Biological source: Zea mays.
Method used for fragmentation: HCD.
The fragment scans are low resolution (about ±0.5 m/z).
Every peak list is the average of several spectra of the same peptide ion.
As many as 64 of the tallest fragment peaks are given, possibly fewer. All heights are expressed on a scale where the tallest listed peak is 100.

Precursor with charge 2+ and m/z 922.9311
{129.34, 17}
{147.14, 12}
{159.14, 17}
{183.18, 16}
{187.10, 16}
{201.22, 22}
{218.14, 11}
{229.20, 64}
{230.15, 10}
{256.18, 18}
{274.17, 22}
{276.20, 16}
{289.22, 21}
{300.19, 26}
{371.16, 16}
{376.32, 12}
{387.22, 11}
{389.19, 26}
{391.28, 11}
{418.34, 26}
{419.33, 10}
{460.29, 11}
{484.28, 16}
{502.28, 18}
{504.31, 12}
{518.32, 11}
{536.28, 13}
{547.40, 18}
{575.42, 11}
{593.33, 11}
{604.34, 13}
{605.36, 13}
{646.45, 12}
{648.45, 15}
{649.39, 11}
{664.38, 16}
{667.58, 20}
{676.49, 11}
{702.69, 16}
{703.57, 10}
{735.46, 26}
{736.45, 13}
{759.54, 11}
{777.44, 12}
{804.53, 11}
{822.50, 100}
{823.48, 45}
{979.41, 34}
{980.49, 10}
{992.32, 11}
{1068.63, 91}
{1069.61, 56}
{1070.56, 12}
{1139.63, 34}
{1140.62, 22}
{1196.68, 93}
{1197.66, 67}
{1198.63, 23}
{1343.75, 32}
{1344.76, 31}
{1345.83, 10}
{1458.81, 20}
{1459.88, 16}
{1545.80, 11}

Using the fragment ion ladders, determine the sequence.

The precursor at m/z 922.9311, charge 2+, has a neutral mass of 1843.848 Da.

y ladder (C-terminus first), start = water + proton (19.018):
y1 147.14: +128.12 = K/Q
y2 218.14: +71.00 = A
y3 289.22: +71.08 = A
y4 418.34: +129.12 = E
y5 547.40: +129.06 = E
y6 648.45: +101.05 = T
y7 735.46: +87.01 = S
y8 822.50: +87.04 = S
y10 1068.63: +246.13 = a gap that may be D + M, or F + V, or M(+15.99) + V (this step gives no order)
y11 1139.63: +71.00 = A
y12 1196.68: +57.05 = G
y13 1343.75: +147.07 = F
y14 1458.81: +115.06 = D
y15 1545.80: +86.99 = S
Subtract the last y ion from the whole peptide (MH+): 299.05 = a gap that may be L/I + W (this step gives no order)

b ions: N-terminus first, starting mass one proton (1.007):
b2 229.20: +228.19 = a gap that may be D + L/I, or E + V, or M + P, or N + N (this step gives no order)
b3 300.19: +70.99 = A
b4 387.22: +87.03 = S
b5 502.28: +115.06 = D
b6 649.39: +147.11 = F
b 777.44: +128.05 = a gap that may be K/Q, or A + G (this step gives no order)

That gives <gap 228.19>ASDFGA<gap 246.13>SSTEEAA(K/Q); these steps do not settle the rest.

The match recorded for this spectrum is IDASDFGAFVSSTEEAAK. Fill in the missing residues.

228.19 Da is ID, whose residues add up to 228.111.
246.13 Da is FV, whose residues add up to 246.137.
Total: 1843.848 Da calculated, 1843.848 Da from the precursor.

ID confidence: confident, 99%
Ions assigned: 147.14 = y_1 | 218.14 = y_2 | 289.22 = y_3 | 418.34 = y_4 | 547.40 = y_5 | 648.45 = y_6 | 735.46 = y_7 | 822.50 = y_8 | 1068.63 = y_10 | 1139.63 = y_11 | 1196.68 = y_12 | 1343.75 = y_13 | 1458.81 = y_14 | 1545.80 = y_15 | 229.20 = b_2 | 300.19 = b_3 | 387.22 = b_4 | 502.28 = b_5 | 649.39 = b_6 | 777.44 = b_8 | 804.53 = y_8-18 | 484.28 = b_5-18 | 759.54 = b_8-18 | 201.22 = a_2 or y_2-17 | 419.33 = y_4 isotope | 736.45 = y_7 isotope | 823.48 = y_8 isotope | 1069.61 = y_10 isotope | 1140.62 = y_11 isotope | 1344.76 = y_13 isotope | 1459.88 = y_14 isotope